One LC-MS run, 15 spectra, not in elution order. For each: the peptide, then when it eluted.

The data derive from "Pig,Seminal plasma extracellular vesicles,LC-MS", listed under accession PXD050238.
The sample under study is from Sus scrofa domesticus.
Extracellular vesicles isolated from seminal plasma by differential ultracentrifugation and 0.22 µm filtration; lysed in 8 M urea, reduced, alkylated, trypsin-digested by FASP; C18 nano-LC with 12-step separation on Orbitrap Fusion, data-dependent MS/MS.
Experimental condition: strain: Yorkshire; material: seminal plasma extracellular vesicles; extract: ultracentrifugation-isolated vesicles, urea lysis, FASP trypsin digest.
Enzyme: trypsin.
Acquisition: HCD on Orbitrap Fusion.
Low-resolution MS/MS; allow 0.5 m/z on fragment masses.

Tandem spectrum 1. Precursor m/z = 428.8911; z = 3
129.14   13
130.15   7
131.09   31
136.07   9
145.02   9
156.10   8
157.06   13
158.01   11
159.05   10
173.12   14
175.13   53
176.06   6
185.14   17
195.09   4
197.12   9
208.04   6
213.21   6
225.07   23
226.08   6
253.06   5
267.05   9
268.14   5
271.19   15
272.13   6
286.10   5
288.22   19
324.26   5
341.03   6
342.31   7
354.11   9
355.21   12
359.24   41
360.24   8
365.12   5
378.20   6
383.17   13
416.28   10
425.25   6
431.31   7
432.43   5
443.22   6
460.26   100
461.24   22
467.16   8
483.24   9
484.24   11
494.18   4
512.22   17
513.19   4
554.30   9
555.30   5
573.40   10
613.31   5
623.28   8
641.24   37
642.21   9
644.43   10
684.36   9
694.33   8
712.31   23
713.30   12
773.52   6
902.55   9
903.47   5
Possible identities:
* SASHEEAITALR, 99%
Peak assignments: 175.13 is y(1), 288.22 is y(2), 359.24 is y(3), 460.26 is y(4), 573.40 is y(5), 644.43 is y(6), 773.52 is y(7), 902.55 is y(8), 383.17 is b(4), 512.22 is b(5), 641.24 is b(6), 712.31 is b(7), 157.06 is y(1)-H2O, 271.19 is y(2)-NH3, 342.31 is y(3)-NH3, 378.20 is y(7)-H2O++, 365.12 is b(4)-H2O, 494.18 is b(5)-H2O, 623.28 is b(6)-H2O, 694.33 is b(7)-H2O, 131.09 is a(2), 355.21 is a(4), 484.24 is a(5), 360.24 is y(3) iso1, 461.24 is y(4) iso1, 513.19 is b(5) iso1, 642.21 is b(6) iso1, 713.30 is b(7) iso1, 903.47 is y(8) iso1
Eluted at 18.0 min

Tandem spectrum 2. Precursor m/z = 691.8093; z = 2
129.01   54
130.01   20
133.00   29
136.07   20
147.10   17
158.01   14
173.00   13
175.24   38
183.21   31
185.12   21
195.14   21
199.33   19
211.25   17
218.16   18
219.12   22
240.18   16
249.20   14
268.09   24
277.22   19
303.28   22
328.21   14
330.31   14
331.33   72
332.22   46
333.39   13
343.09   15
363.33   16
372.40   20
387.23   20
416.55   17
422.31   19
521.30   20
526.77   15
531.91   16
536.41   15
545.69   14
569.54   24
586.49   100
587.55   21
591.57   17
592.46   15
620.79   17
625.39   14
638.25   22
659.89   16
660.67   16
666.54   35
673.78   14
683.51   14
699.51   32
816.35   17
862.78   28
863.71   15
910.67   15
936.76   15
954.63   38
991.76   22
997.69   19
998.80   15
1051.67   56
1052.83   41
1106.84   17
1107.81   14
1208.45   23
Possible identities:
* M(+15.99)EDEYLPWQR, 99%
Peak assignments: 175.24 is y(1), 303.28 is y(2), 586.49 is y(4), 699.51 is y(5), 991.76 is y(7), 277.22 is b(2), 521.30 is b(4), 249.20 is a(2), 136.07 is immonium Y, 587.55 is y(4) iso1
Eluted at 42.7 min

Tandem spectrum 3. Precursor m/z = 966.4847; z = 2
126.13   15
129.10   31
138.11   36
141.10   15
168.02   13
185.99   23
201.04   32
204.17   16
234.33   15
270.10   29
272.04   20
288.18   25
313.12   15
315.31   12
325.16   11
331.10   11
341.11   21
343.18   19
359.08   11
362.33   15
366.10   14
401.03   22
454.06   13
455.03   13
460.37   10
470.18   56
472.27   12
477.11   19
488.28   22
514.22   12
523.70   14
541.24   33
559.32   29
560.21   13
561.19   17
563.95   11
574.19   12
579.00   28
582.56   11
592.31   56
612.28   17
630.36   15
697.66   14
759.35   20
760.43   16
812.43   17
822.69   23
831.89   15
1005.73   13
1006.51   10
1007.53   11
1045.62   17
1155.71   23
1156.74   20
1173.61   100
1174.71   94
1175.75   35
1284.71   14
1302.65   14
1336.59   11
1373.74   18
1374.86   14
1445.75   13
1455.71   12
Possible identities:
* ASEAEAAEPAALTKDDKSK, 99%
Peak assignments: 362.33 is y(3), 592.31 is y(5), 1005.73 is y(9), 1173.61 is y(11), 1302.65 is y(12), 1373.74 is y(13), 288.18 is b(3), 359.08 is b(4), 488.28 is b(5), 559.32 is b(6), 630.36 is b(7), 759.35 is b(8), 1455.71 is b(15), 129.10 is y(1)-H2O, 1284.71 is y(12)-H2O, 141.10 is b(2)-H2O, 270.10 is b(3)-H2O, 341.11 is b(4)-H2O, 470.18 is b(5)-H2O, 541.24 is b(6)-H2O, 612.28 is b(7)-H2O, 331.10 is a(4), 560.21 is b(6) iso1, 1374.86 is y(13) iso1
Eluted at 13.7 min

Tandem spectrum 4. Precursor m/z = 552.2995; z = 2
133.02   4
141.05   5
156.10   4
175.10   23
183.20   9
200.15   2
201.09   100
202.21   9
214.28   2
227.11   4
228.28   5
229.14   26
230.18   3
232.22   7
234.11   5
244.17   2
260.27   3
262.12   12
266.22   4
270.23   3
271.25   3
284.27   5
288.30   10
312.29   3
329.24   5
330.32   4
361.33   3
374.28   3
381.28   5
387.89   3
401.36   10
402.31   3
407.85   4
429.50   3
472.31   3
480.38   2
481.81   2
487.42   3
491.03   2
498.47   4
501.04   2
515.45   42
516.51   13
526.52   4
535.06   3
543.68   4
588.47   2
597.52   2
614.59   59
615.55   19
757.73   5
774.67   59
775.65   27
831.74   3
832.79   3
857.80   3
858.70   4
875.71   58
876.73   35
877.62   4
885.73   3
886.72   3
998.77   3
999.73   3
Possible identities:
* DLTC(+57.02)VNLLR, 99%
Peak assignments: 175.10 is y(1), 288.30 is y(2), 401.36 is y(3), 515.45 is y(4), 614.59 is y(5), 774.67 is y(6), 875.71 is y(7), 229.14 is b(2), 270.23 is y(2)-H2O, 498.47 is y(4)-NH3, 597.52 is y(5)-NH3, 312.29 is b(3)-H2O, 472.31 is b(4)-H2O, 201.09 is a(2), 402.31 is y(3) iso1, 516.51 is y(4) iso1, 615.55 is y(5) iso1, 775.65 is y(6) iso1, 876.73 is y(7) iso1
Eluted at 48.5 min

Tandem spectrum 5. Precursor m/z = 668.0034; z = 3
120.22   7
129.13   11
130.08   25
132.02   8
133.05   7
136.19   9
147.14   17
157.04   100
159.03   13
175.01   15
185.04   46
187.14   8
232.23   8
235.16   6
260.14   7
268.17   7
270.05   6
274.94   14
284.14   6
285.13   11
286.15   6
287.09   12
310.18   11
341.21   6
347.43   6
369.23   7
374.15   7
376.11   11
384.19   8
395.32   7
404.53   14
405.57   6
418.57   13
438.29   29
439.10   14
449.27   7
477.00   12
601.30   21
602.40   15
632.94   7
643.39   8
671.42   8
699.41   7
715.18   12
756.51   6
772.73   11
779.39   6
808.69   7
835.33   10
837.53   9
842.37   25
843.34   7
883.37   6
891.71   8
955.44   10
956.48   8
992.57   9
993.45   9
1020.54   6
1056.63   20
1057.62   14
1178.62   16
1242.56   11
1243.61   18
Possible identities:
* ALTTNC(+57.02)VWTIEM(+15.99)KPGHK, 99%
Peak assignments: 147.14 is y(1), 284.14 is y(2), 341.21 is y(3), 438.29 is y(4), 842.37 is y(7), 955.44 is y(8), 1056.63 is y(9), 1242.56 is y(10), 671.42 is y(11)++, 808.69 is y(13)++, 185.04 is b(2), 129.13 is y(1)-H2O, 130.08 is y(1)-NH3, 268.17 is b(3)-H2O, 369.23 is b(4)-H2O, 643.39 is b(6)-H2O, 157.04 is a(2), 159.03 is immonium W, 843.34 is y(7) iso1, 956.48 is y(8) iso1, 1057.62 is y(9) iso1
Eluted at 31.3 min

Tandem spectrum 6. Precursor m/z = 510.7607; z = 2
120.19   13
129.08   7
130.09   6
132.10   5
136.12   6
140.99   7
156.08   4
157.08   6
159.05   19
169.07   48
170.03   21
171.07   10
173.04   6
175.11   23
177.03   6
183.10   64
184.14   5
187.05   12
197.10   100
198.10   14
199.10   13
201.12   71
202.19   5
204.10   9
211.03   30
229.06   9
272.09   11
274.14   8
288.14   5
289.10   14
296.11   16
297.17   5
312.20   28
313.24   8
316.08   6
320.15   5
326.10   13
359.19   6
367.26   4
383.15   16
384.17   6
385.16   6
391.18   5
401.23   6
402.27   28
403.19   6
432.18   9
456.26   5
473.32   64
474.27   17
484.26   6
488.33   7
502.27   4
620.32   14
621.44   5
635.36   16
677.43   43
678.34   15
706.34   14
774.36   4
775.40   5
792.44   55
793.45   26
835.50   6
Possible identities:
* EVDGFALNR, 99%
Peak assignments: 175.11 is y(1), 289.10 is y(2), 402.27 is y(3), 473.32 is y(4), 620.32 is y(5), 677.43 is y(6), 792.44 is y(7), 229.06 is b(2), 401.23 is b(4), 157.08 is y(1)-H2O, 272.09 is y(2)-NH3, 385.16 is y(3)-NH3, 456.26 is y(4)-NH3, 774.36 is y(7)-H2O, 775.40 is y(7)-NH3, 326.10 is b(3)-H2O, 383.15 is b(4)-H2O, 201.12 is a(2), 316.08 is a(3), 120.19 is immonium F, 403.19 is y(3) iso1, 474.27 is y(4) iso1, 621.44 is y(5) iso1, 678.34 is y(6) iso1, 793.45 is y(7) iso1
Eluted at 30.2 min

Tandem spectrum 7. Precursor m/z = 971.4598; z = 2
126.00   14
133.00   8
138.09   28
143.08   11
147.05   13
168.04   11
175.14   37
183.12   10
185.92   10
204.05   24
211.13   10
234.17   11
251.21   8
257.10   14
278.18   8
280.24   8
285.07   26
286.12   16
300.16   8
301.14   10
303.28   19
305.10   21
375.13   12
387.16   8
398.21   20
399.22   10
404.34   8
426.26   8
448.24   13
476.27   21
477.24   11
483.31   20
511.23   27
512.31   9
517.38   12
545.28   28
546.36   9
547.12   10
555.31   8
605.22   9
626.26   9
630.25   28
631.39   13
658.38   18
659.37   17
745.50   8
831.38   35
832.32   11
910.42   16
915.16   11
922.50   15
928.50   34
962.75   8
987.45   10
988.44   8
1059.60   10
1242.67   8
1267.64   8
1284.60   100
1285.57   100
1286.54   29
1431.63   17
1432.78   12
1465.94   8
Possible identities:
* IPYHFPEAGVPENSNDR, 99%
Peak assignments: 175.14 is y(1), 404.34 is y(3), 605.22 is y(5), 831.38 is y(7), 987.45 is y(9), 1284.60 is y(12), 1431.63 is y(13), 915.16 is y(16)++, 211.13 is b(2), 511.23 is b(4), 658.38 is b(5), 387.16 is y(3)-NH3, 183.12 is a(2), 483.31 is a(4), 962.75 is precursor-H2O++, 512.31 is b(4) iso1, 832.32 is y(7) iso1, 988.44 is y(9) iso1, 1285.57 is y(12) iso1, 1432.78 is y(13) iso1
Eluted at 34.8 min

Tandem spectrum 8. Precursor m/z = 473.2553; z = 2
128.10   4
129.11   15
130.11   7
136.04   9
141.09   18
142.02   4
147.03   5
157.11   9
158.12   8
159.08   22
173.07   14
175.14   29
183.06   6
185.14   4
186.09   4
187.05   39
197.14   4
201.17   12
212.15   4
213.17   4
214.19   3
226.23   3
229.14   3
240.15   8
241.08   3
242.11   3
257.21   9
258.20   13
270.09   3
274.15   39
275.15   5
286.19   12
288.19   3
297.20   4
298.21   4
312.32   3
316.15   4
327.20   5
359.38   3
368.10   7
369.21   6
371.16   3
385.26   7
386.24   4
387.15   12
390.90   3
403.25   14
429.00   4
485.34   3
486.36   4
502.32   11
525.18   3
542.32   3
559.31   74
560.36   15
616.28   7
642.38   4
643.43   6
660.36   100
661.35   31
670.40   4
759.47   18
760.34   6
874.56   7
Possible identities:
* ADVTGVEVR, 99%
Peak assignments: 175.14 is y(1), 274.15 is y(2), 403.25 is y(3), 502.32 is y(4), 559.31 is y(5), 660.36 is y(6), 759.47 is y(7), 874.56 is y(8), 187.05 is b(2), 286.19 is b(3), 387.15 is b(4), 157.11 is y(1)-H2O, 257.21 is y(2)-NH3, 385.26 is y(3)-H2O, 485.34 is y(4)-NH3, 542.32 is y(5)-NH3, 642.38 is y(6)-H2O, 643.43 is y(6)-NH3, 159.08 is a(2), 258.20 is a(3), 560.36 is y(5) iso1, 661.35 is y(6) iso1, 760.34 is y(7) iso1
Eluted at 17.5 min

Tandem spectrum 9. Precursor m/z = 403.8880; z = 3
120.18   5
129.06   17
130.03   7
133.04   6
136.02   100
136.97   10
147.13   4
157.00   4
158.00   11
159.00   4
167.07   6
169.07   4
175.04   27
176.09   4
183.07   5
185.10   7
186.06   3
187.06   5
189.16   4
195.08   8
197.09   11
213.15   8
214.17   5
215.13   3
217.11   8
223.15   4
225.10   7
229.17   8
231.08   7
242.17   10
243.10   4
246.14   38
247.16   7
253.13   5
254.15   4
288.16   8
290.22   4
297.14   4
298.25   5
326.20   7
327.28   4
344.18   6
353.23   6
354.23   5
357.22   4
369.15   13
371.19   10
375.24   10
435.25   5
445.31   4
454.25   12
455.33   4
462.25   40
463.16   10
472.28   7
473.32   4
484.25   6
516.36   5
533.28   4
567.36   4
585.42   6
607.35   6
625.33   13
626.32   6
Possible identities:
* KLETLYSEAR, 99%
Peak assignments: 175.04 is y(1), 246.14 is y(2), 375.24 is y(3), 462.25 is y(4), 625.33 is y(5), 242.17 is b(2), 371.19 is b(3), 472.28 is b(4), 585.42 is b(5), 158.00 is y(1)-NH3, 229.17 is y(2)-NH3, 357.22 is y(3)-H2O, 225.10 is b(2)-NH3, 353.23 is b(3)-H2O, 454.25 is b(4)-H2O, 136.02 is immonium Y, 463.16 is y(4) iso1, 626.32 is y(5) iso1
Eluted at 19.5 min

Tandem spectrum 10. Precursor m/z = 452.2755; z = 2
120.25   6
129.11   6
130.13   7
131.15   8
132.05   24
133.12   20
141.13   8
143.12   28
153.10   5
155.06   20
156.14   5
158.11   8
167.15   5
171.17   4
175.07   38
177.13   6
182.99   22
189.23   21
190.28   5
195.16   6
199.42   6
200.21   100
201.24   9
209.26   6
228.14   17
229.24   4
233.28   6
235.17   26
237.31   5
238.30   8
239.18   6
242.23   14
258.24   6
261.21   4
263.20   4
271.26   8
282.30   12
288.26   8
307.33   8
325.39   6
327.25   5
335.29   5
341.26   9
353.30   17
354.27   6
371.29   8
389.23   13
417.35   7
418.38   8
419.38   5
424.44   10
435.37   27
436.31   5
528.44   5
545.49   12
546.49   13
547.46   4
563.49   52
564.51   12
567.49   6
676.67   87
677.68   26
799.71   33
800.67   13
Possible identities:
* NLLQFLR, 98%
Peak assignments: 175.07 is y(1), 288.26 is y(2), 435.37 is y(3), 563.49 is y(4), 282.30 is y(4)++, 676.67 is y(5), 228.14 is b(2), 341.26 is b(3), 158.11 is y(1)-NH3, 271.26 is y(2)-NH3, 417.35 is y(3)-H2O, 418.38 is y(3)-NH3, 200.21 is a(2), 120.25 is immonium F, 436.31 is y(3) iso1, 564.51 is y(4) iso1, 677.68 is y(5) iso1
Eluted at 61.3 min

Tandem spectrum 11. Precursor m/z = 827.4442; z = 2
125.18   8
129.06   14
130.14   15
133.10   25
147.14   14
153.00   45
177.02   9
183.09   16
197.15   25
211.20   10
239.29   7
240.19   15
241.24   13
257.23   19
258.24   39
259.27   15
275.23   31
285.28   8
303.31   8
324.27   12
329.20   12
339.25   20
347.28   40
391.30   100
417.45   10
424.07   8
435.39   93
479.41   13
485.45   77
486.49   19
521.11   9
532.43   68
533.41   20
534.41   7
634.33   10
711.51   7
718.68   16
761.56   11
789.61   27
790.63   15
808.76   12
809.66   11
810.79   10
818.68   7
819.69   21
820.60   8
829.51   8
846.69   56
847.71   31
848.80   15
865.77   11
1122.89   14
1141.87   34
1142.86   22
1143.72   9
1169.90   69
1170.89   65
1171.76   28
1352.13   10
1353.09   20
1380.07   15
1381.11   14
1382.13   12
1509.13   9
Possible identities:
* RFLDWAGPPEPLQK, 99%
Peak assignments: 147.14 is y(1), 275.23 is y(2), 485.45 is y(4), 711.51 is y(6), 808.76 is y(7), 865.77 is y(8), 1122.89 is y(10), 417.45 is b(3), 532.43 is b(4), 718.68 is b(5), 789.61 is b(6), 846.69 is b(7), 424.07 is b(7)++, 521.11 is b(9)++, 1169.90 is b(10), 1380.07 is b(12), 257.23 is y(2)-H2O, 829.51 is b(7)-NH3, 761.56 is a(6), 486.49 is y(4) iso1, 533.41 is b(4) iso1, 790.63 is b(6) iso1, 847.71 is b(7) iso1, 1381.11 is b(12) iso1
Eluted at 53.2 min

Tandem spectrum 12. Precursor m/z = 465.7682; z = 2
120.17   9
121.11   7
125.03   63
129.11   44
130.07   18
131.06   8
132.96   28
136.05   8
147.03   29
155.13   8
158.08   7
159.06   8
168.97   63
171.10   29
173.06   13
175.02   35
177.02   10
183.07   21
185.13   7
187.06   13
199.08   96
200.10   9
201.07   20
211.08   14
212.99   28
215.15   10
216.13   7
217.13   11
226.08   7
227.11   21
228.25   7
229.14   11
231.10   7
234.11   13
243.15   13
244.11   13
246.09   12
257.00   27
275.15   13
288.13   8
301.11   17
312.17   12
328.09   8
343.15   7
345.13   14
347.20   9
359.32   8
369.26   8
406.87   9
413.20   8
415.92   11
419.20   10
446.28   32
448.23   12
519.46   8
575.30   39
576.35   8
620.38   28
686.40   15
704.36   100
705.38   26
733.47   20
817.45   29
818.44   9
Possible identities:
* LLEESIAR, 99%
Peak assignments: 175.02 is y(1), 246.09 is y(2), 359.32 is y(3), 446.28 is y(4), 575.30 is y(5), 288.13 is y(5)++, 704.36 is y(6), 817.45 is y(7), 227.11 is b(2), 158.08 is y(1)-NH3, 229.14 is y(2)-NH3, 199.08 is a(2), 328.09 is a(3), 576.35 is y(5) iso1, 705.38 is y(6) iso1, 818.44 is y(7) iso1
Eluted at 24.1 min

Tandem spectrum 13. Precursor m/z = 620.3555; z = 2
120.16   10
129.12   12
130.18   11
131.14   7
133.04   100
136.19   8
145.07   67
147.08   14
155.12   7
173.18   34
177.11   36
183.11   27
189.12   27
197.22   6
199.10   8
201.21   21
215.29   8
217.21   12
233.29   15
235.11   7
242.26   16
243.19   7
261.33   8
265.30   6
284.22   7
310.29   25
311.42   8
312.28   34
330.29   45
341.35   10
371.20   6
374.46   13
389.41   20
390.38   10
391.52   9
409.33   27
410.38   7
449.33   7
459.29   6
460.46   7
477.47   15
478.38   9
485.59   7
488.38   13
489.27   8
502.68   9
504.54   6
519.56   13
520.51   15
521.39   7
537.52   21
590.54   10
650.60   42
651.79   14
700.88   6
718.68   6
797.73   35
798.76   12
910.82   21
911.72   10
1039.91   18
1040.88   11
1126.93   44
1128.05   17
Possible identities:
* ISELFLQVYK, 99%
Peak assignments: 147.08 is y(1), 310.29 is y(2), 409.33 is y(3), 537.52 is y(4), 650.60 is y(5), 797.73 is y(6), 910.82 is y(7), 1039.91 is y(8), 1126.93 is y(9), 201.21 is b(2), 330.29 is b(3), 590.54 is b(5), 519.56 is y(4)-H2O, 183.11 is b(2)-H2O, 312.28 is b(3)-H2O, 173.18 is a(2), 520.51 is y(4)-NH3 or y(8)++, 120.16 is immonium F, 136.19 is immonium Y, 410.38 is y(3) iso1, 651.79 is y(5) iso1, 798.76 is y(6) iso1, 911.72 is y(7) iso1, 1040.88 is y(8) iso1, 1128.05 is y(9) iso1
Eluted at 59.0 min

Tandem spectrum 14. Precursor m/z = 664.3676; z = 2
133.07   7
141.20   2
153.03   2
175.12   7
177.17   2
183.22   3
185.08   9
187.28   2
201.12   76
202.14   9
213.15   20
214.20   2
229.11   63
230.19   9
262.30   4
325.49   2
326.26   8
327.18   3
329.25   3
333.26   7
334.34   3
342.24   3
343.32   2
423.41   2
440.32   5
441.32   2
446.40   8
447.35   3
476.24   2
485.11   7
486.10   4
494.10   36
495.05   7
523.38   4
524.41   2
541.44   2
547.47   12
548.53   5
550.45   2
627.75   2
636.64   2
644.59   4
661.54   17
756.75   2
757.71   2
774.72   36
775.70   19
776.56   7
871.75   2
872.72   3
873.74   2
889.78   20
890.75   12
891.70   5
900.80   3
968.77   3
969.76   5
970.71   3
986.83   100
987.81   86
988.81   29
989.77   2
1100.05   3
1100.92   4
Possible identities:
* DLLPDLNTIASR, 99%
Peak assignments: 175.12 is y(1), 262.30 is y(2), 333.26 is y(3), 446.40 is y(4), 547.47 is y(5), 661.54 is y(6), 774.72 is y(7), 889.78 is y(8), 986.83 is y(9), 494.10 is y(9)++, 550.45 is y(10)++, 229.11 is b(2), 342.24 is b(3), 644.59 is y(6)-NH3, 872.72 is y(8)-NH3, 968.77 is y(9)-H2O, 969.76 is y(9)-NH3, 201.12 is a(2), 447.35 is y(4) iso1, 548.53 is y(5) iso1, 775.70 is y(7) iso1, 873.74 is y(8)-NH3 iso1, 890.75 is y(8) iso1, 970.71 is y(9)-NH3 iso1
Eluted at 61.9 min

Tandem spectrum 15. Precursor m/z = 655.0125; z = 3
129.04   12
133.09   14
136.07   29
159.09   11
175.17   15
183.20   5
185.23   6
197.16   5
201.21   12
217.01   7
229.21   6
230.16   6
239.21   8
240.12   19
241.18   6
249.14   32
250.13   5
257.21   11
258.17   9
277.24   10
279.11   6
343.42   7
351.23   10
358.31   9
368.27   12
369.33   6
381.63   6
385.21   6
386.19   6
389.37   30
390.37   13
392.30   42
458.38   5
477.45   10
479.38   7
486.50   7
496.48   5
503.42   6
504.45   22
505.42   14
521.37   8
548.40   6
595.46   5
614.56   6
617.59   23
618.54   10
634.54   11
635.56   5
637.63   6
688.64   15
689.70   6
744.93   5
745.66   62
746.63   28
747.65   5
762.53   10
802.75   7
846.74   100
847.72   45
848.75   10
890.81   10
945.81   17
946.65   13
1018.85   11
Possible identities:
* LYDIEQQQVTGALDTIR, 99%
Peak assignments: 175.17 is y(1), 389.37 is y(3), 504.45 is y(4), 617.59 is y(5), 688.64 is y(6), 745.66 is y(7), 846.74 is y(8), 945.81 is y(9), 277.24 is b(2), 392.30 is b(3), 634.54 is b(5), 762.53 is b(6), 890.81 is b(7), 1018.85 is b(8), 486.50 is y(4)-H2O, 249.14 is a(2), 477.45 is a(4), 618.54 is y(5) iso1, 635.56 is b(5) iso1, 689.70 is y(6) iso1, 746.63 is y(7) iso1, 847.72 is y(8) iso1, 946.65 is y(9) iso1
Eluted at 58.2 min